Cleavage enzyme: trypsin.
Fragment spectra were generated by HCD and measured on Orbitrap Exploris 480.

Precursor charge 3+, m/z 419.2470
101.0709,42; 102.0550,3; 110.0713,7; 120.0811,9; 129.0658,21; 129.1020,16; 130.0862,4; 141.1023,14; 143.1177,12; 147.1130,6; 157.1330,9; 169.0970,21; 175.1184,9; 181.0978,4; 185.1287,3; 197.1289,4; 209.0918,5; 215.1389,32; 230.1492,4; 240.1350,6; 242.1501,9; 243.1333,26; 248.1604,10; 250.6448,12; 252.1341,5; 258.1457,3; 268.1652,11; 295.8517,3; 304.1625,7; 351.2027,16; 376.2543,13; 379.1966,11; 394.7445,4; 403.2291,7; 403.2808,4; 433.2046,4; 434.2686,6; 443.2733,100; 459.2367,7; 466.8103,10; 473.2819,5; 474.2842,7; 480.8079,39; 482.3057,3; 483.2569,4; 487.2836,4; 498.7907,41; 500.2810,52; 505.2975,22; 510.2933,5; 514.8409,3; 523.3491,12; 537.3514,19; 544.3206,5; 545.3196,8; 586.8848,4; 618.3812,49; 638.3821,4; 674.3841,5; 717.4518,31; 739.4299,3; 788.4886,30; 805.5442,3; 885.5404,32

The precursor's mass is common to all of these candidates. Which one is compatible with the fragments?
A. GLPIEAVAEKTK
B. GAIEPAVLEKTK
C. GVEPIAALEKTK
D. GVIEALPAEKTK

Candidate B, GAIEPAVLEKTK. Count of matched b and y ions: 6 for A, 12 for B, 5 for C and 4 for D.

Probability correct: 0.99
Fragment assignments:
| m/z | ion |
|---|---|
| 101.0709 | a2 |
| 102.0550 | immonium E |
| 129.0658 | b2 |
| 129.1020 | y1-H2O |
| 130.0862 | y1-NH3 |
| 141.1023 | int(PA-CO) |
| 147.1130 | y1 |
| 157.1330 | int(AI-CO) |
| 169.0970 | int(PA) |
| 185.1287 | int(AI) |
| 215.1389 | int(IE-CO) |
| 230.1492 | y2-H2O |
| 240.1350 | int(EK-H2O) |
| 242.1501 | b3 |
| 243.1333 | int(IE) |
| 248.1604 | y2 |
| 258.1457 | int(EK) |
| 268.1652 | int(PAV) |
| 376.2543 | y3 |
| 394.7445 | y7++ |
| 434.2686 | y8-H2O++ |
| 443.2733 | y8++ |
| 487.2836 | y4-H2O |
| 498.7907 | y9-H2O++ |
| 505.2975 | y4 |
| 510.2933 | int(PAVLE) |
| 618.3812 | y5 |
| 717.4518 | y6 |
| 788.4886 | y7 |
| 885.5404 | y8 |